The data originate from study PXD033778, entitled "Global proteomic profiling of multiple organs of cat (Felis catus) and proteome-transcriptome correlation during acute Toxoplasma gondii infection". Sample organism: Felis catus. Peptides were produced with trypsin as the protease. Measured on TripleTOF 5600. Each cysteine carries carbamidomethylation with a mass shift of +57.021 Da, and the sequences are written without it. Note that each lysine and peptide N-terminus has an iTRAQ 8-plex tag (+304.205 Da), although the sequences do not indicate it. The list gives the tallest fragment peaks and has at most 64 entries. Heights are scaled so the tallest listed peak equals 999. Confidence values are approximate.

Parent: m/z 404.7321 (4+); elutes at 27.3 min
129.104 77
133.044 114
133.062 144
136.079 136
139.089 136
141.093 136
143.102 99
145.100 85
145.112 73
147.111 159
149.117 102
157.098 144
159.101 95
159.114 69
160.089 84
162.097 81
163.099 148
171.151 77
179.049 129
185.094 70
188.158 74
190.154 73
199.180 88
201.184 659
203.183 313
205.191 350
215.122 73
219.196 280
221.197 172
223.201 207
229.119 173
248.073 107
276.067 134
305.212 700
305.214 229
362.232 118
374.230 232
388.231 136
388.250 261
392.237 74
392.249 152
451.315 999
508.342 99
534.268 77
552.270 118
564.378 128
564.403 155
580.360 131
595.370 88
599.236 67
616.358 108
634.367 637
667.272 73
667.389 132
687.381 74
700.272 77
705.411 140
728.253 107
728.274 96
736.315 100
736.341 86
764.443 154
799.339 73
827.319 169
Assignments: 451.315 (y1 +K); 580.360 (y2 +E); 667.389 (y3 +S); 764.443 (y4 +P); 634.367 (b3 +TLD); 705.411 (b4 +A); 616.358 (b3-H2O); 305.212 (cleaved tag)
Putative IDs: {"TLDAFPSEK": 0.99}
PTMs: only the fixed ones
Chemical formula: C59[13C]14H118N16[15N]2O22
Theoretical neutral mass: 1614.9078 Da
Error: -5.3 ppm
Matched intensity: 28%
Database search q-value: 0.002
From protein: Serine/threonine-protein phosphatase CPPED1 (CPPED1, A0ABI7WIN5)
Precursor neutral mass: 1614.899 Da
Stretches of unproven order: T1-D3